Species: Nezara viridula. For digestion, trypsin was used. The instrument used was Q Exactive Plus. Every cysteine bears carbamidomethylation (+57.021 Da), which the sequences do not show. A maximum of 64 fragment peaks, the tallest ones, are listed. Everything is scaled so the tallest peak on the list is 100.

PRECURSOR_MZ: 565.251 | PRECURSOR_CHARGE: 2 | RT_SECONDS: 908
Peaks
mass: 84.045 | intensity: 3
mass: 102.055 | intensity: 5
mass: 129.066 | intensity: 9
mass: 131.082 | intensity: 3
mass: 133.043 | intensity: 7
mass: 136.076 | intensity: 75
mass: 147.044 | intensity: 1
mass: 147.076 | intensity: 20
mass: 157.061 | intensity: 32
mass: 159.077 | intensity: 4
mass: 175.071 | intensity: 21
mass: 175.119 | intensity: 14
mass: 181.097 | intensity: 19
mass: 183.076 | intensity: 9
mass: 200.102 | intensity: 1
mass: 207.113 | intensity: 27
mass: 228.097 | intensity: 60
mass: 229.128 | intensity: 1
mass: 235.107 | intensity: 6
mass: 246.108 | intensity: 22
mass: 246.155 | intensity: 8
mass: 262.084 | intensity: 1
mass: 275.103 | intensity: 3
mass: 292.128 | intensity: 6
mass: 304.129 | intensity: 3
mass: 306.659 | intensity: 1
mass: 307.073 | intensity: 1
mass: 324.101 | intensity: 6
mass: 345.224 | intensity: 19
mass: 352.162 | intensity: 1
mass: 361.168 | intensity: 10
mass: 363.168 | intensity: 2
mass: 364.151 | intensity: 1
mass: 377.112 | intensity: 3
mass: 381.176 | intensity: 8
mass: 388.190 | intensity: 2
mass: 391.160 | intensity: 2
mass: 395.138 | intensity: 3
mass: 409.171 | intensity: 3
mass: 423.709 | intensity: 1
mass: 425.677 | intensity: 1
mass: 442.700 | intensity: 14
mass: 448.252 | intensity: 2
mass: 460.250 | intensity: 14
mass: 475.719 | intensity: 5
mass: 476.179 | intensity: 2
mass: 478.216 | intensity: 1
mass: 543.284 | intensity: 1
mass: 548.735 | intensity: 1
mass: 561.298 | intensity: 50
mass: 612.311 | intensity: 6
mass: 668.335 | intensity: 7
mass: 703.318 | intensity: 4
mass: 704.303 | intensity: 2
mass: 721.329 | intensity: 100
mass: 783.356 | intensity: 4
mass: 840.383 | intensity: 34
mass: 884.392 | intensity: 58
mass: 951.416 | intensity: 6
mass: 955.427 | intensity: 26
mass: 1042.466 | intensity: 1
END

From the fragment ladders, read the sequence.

In neutral form, the 2+ precursor at m/z 565.251 has a mass of 1128.487 Da.

y ladder, read from the C-terminal end, beginning with water plus a proton (19.018):
y1 175.119: +156.101 = R
y2 246.155: +71.036 = A
y3 345.224: +99.069 = V
y4 460.250: +115.026 = D
y5 561.298: +101.048 = T
y6 721.329: +160.031 = C(+57.02)
y7 884.392: +163.063 = Y
y8 955.427: +71.035 = A
y9 1042.466: +87.039 = S
MH+ minus the last y ion: 87.03 = S

b-ion series, N-terminus onward, starting at 1.007 (a proton):
b2 175.071: +174.064 = perhaps S + S
b3 246.108: +71.037 = A
b4 409.171: +163.063 = Y

matched_peptide = SSAYCTDVAR; calculated_mass = 1128.487 Da.

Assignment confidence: very high, 99%
Fragment matches: 131.082 [int. SA-CO] | 133.043 [immonium C(cam)] | 136.076 [immonium Y] | 147.076 [a2] | 157.061 [b2-H2O] | 159.077 [int. SA] | 175.071 [b2] | 175.119 [y1] | 207.113 [int. AY-CO] | 228.097 [b3-H2O] | 229.128 [y2-NH3] | 235.107 [int. AY] | 246.108 [b3] | 246.155 [y2] | 262.084 [int. CT] | 324.101 [int. YC] | 345.224 [y3] | 352.162 [y6-H2O++] | 361.168 [y6++] | 377.112 [int. CTD] | 381.176 [a4] | 391.160 [b4-H2O] | 395.138 [int. AYC] | 409.171 [b4] | 442.700 [y7++] | 460.250 [y4] | 476.179 [int. CTDV] | 478.216 [y8++] | 543.284 [y5-H2O] | 561.298 [y5] | 703.318 [y6-H2O] | 704.303 [y6-NH3] | 721.329 [y6] | 884.392 [y7] | 955.427 [y8] | 1042.466 [y9]